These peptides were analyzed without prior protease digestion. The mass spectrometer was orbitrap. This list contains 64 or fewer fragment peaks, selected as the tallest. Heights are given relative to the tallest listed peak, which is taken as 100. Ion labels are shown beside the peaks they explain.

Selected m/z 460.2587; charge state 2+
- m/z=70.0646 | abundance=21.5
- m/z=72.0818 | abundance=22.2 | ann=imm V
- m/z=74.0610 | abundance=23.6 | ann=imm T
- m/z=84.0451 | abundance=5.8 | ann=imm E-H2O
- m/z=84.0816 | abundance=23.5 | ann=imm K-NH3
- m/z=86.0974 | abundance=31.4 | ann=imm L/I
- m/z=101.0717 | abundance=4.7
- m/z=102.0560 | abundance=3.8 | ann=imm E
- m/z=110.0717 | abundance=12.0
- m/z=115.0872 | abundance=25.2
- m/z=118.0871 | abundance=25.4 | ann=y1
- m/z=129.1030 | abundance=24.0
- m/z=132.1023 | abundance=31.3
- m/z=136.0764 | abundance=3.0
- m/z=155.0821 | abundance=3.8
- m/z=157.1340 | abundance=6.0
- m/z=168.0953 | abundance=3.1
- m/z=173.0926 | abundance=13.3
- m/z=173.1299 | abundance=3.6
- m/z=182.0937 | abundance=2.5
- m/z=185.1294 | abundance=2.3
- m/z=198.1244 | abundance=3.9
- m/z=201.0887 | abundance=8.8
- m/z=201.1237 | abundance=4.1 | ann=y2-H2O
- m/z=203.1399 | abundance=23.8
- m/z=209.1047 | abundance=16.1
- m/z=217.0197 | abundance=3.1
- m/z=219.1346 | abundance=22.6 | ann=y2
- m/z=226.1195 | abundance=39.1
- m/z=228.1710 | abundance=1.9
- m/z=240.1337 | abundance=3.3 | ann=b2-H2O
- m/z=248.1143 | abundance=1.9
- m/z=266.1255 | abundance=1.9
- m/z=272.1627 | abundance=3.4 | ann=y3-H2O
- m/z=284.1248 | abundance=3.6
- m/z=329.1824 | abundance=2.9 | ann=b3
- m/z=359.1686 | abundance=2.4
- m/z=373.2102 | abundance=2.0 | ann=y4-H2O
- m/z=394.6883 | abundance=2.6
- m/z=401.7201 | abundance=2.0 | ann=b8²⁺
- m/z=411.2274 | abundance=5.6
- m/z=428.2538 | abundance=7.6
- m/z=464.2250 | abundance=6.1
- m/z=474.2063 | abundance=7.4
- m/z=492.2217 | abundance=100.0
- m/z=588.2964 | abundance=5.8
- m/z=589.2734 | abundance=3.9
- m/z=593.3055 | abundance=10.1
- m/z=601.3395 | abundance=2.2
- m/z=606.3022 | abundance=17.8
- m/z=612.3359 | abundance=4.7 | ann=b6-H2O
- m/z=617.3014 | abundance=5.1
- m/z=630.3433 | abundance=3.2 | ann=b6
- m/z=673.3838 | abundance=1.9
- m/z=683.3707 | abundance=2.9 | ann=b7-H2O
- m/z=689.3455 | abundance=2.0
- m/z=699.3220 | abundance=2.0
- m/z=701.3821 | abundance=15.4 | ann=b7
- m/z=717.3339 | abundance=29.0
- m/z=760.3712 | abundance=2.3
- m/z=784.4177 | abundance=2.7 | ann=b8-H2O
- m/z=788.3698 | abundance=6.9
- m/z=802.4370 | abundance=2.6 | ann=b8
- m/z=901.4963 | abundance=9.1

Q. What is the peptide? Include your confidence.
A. KEALSTATV
Conf.: 0.98
Not ruled out: none found
Probable co-eluting peptide: HAGPEPQAL [z=2] - 132.1023 y1 | 203.1399 y2 | 209.1047 b2 | 266.1255 b3 | 428.2538 y4 | 492.2217 b5 | 589.2734 b6 | 717.3339 b7 | 788.3698 b8